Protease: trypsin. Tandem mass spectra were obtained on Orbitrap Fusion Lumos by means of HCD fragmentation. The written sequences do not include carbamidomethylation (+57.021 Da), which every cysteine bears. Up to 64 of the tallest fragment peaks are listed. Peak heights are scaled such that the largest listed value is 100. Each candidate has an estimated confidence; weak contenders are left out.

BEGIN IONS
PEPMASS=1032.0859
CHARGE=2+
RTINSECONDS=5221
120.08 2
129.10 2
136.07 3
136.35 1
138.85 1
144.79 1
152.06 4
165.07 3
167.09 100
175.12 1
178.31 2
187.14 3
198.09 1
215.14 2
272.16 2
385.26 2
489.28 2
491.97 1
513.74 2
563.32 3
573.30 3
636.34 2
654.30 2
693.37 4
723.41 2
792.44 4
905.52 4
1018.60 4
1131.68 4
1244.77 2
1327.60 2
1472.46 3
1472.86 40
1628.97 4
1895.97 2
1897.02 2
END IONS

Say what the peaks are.
175.12 is y1 +R, 636.34 is y6, 693.37 is y7 +G, 792.44 is y8 +V, 905.52 is y9 +I, 1018.60 is y10 +L, 1131.68 is y11 +L, 1244.77 is y12 +L, 1472.86 is y14 +PM, 1628.97 is y16 +GV, 215.14 is b2 +TL, 272.16 is b3 +G, 573.30 is b6-H2O, 187.14 is a2, 120.08 is immonium F, 136.07 is immonium Y

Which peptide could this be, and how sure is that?
TLGYGVPMLLLIVGGSFGLR
Conf.: 99%

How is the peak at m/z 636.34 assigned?
You are looking at y6 at m/z 636.34, which corresponds to the last 6 residues (GSFGLR), charge 1+.

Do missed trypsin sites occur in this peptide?
None.

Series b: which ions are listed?
b2 and b3.

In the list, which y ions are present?
y1, y6, y7, y8, y9, y10, y11, y12, y14 and y16.